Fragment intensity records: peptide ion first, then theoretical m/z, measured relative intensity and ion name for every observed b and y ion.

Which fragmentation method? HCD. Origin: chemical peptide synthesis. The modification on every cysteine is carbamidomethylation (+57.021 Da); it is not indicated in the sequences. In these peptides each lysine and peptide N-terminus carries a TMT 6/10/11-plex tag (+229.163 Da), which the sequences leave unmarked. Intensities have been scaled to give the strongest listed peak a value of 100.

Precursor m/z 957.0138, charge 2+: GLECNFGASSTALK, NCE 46
  287.192|100 [b1]
  376.276|47 [y1]
  400.276|55 [b2]
  489.360|15 [y2]
  529.318|59 [b3]
  560.397|9 [y3]
  689.349|21 [b4]
  748.477|3 [y5]
  803.392|32 [b5]
  835.509|2 [y6]
  950.460|7 [b6]
  963.567|1 [y8]
  1007.482|11 [b7]
  1078.519|4 [b8]
  1165.551|2 [b9]

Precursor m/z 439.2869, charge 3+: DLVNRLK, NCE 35
  245.184|2 [y2++]
  323.234|6 [y3++]
  345.197|61 [b1]
  376.276|92 [y1]
  380.256|7 [y4++]
  414.250|51 [b5++]
  429.790|11 [y5++]
  458.281|84 [b2]
  470.793|5 [b6++]
  486.332|100 [y6++]
  489.360|64 [y2]
  557.350|50 [b3]
  671.393|17 [b4]

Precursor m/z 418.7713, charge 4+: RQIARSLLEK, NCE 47
  193.639|18 [b1++]
  257.669|19 [b2++]
  285.522|30 [b5+++]
  314.211|18 [b3++]
  314.533|8 [b6+++]
  349.729|20 [b4++]
  352.228|5 [b7+++]
  376.276|84 [y1]
  386.271|24 [b1]
  427.780|9 [b5++]
  471.296|7 [b6++]
  505.318|100 [y2]
  514.330|10 [b2]
  523.332|5 [y7++]
  527.838|6 [b7++]
  584.380|2 [b8++]
  618.402|14 [y3]
  627.414|5 [b3]
  643.903|2 [y9++]
  648.901|3 [b9++]
  698.451|12 [b4]
  731.486|2 [y4]
  818.518|1 [y5]